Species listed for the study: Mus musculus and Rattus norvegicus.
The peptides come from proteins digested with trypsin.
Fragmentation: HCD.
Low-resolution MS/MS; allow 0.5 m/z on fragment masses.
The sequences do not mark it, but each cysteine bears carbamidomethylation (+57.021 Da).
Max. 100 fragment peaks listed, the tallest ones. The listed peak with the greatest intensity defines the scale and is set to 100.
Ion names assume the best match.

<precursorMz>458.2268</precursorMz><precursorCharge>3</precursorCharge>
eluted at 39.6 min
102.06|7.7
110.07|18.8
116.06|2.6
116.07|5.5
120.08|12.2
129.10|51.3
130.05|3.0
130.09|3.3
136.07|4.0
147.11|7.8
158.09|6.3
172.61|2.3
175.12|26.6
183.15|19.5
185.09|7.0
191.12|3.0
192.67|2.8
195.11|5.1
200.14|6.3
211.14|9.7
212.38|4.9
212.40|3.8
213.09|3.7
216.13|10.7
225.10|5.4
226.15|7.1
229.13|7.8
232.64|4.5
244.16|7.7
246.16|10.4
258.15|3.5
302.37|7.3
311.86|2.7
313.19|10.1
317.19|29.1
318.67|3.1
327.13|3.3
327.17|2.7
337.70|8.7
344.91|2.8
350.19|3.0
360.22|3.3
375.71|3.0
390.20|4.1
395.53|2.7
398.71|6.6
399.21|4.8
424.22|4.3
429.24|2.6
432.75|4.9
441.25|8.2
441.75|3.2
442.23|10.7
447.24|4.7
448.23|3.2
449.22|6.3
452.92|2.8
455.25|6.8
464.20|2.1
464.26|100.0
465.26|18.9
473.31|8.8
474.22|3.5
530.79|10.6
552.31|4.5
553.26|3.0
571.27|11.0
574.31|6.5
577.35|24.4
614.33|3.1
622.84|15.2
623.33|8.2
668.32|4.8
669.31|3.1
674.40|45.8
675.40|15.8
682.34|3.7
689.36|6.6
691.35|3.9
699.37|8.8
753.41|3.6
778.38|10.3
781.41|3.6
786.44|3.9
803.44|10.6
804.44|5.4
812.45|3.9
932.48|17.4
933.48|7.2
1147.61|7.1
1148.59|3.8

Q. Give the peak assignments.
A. {"175.12": "y1", "399.21": "y3", "803.44": "y6", "530.79": "y8++", "622.84": "y10++", "200.14": "b2", "313.19": "b3", "442.23": "b4", "158.09": "y1-NH3", "183.15": "b2-NH3", "424.22": "b4-H2O", "552.31": "b5-H2O", "110.07": "Imm-H", "804.44": "y6 isotope"}

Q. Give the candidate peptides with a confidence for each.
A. KALEQQM[+15.9949]ESHR
Probability: 0.99